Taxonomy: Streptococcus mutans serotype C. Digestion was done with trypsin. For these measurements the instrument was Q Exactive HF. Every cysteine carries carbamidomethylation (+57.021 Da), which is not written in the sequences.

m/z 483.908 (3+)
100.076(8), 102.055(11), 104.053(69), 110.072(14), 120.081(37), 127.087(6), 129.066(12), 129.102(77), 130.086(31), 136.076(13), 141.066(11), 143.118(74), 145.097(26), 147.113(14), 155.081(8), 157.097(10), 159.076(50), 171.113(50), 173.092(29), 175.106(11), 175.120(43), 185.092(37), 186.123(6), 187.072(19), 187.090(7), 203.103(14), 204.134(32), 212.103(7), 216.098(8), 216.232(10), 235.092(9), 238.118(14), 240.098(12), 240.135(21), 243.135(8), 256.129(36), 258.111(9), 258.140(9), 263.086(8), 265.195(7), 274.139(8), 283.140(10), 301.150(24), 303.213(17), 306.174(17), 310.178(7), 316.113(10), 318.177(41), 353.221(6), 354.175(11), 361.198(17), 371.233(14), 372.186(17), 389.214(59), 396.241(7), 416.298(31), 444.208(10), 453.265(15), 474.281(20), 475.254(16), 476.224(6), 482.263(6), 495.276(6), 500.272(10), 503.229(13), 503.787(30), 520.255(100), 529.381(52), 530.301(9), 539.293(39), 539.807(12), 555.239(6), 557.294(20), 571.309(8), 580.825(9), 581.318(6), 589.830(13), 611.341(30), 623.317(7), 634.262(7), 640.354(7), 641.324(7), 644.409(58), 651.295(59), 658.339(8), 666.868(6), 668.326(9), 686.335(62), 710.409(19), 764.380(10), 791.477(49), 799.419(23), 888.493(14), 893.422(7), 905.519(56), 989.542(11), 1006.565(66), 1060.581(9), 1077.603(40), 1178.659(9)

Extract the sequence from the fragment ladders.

A precursor at m/z 483.908 with charge 3+ means a neutral mass of 1448.702 Da.

y series, read from the C-terminus, starting from water plus a proton (19.018):
y1 147.113: +128.095 = K
y2 204.134: +57.021 = G
y3 318.177: +114.043 = N
y4 389.214: +71.037 = A
y5 520.255: +131.041 = M
y6 651.295: +131.040 = M
y7 764.380: +113.085 = L/I
y8 893.422: +129.042 = E
Difference between MH+ and the last y ion: 556.29 = residues not identified by this step

b ions read from the N-terminal end; the starting point is a proton (1.007):
b? 187.072: +186.065 = possibly W, or A + D, or E + G
b? 316.113: +129.041 = E
b? 444.208: +128.095 = K
b? 557.294: +113.086 = L/I
b? 686.335: +129.041 = E
b? 799.419: +113.084 = L/I

What the steps support is [gap 186.065]EKLELMMANGK; they leave the rest open. Read L as L or I.

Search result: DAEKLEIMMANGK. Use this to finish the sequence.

- DA: calculated 186.064, observed 186.065
Calculated mass 1448.700 Da; observed 1448.702 Da.

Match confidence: 99%
Fragment matches: 102.055 (E immonium); 104.053 (M immonium); 129.102 (y1-18); 130.086 (y1-17); 147.113 (y1); 159.076 (a2); 186.123 (y2-18); 187.072 (b2); 204.134 (y2); 301.150 (y3-17); 316.113 (b3); 318.177 (y3); 372.186 (y4-17); 389.214 (y4); 444.208 (b4); 500.272 (EKLE internal); 503.229 (y5-17); 520.255 (y5); 557.294 (b5); 623.317 (y11-18(2+)); 634.262 (y6-17); 651.295 (y6); 658.339 (a6); 668.326 (b6-18); 686.335 (b6); 764.380 (y7); 799.419 (b7); 893.422 (y8)
Probable co-eluting peptide: VATTATNFDILKR (3+), giving 171.113 (b2); 175.120 (y1); 303.213 (y2); 416.298 (y3); 529.381 (y4); 644.409 (y5); 791.477 (y6); 905.519 (y7); 1006.565 (y8); 1077.603 (y9); 1178.659 (y10)